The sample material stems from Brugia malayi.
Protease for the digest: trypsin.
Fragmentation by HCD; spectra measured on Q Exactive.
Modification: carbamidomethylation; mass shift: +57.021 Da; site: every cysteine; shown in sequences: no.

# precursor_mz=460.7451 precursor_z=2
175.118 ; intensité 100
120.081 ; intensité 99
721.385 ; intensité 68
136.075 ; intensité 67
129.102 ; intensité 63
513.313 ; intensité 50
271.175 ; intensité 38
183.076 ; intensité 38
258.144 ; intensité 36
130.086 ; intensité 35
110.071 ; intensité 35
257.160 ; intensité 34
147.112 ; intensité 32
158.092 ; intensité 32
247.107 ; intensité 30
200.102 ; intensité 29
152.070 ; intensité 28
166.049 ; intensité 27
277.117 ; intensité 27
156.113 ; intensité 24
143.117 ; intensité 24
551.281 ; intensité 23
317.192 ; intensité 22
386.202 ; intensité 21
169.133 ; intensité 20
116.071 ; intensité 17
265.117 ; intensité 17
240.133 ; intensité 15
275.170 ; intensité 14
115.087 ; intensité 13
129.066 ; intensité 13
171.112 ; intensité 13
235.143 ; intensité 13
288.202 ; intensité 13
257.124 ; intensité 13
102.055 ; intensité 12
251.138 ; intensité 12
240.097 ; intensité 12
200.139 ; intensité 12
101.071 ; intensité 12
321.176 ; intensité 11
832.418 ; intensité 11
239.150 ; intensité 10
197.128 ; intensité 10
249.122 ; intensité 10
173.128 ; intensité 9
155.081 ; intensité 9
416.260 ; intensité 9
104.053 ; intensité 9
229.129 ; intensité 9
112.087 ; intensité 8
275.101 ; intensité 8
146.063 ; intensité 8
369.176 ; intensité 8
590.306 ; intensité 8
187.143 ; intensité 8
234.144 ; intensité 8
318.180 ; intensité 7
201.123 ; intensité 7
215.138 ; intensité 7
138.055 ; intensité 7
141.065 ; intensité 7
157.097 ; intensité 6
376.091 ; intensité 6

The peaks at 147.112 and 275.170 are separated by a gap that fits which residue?
The gap amounts to 128.058; the matching residue is glutamine (Q) at residue mass 128.059.

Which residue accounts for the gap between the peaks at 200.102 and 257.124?
The residue matching the gap of 57.022 is glycine (G), residue mass 57.021.

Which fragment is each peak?
147.112 y1, 275.170 y2, 551.281 y4, 721.385 y6, 200.102 b2, 257.124 b3, 129.102 y1-H2O, 130.086 y1-NH3, 257.160 y2-H2O, 258.144 y2-NH3, 386.202 y3-H2O, 832.418 y7-NH3, 183.076 b2-NH3, 240.097 b3-NH3, 229.129 a3, 318.180 internal GIF, 101.071 immonium Q, 102.055 immonium E, 120.081 immonium F

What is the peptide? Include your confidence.
AQGIFEQK, probability 99%

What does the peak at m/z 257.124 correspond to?
It is b3 at m/z 257.124: the first 3 residues (AQG), charge 1+.

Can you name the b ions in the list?
b2 and b3.

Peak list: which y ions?
y1, y2, y4 and y6.

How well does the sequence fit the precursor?
m/z calculated: 460.7454. Resulting error: -0.7 ppm.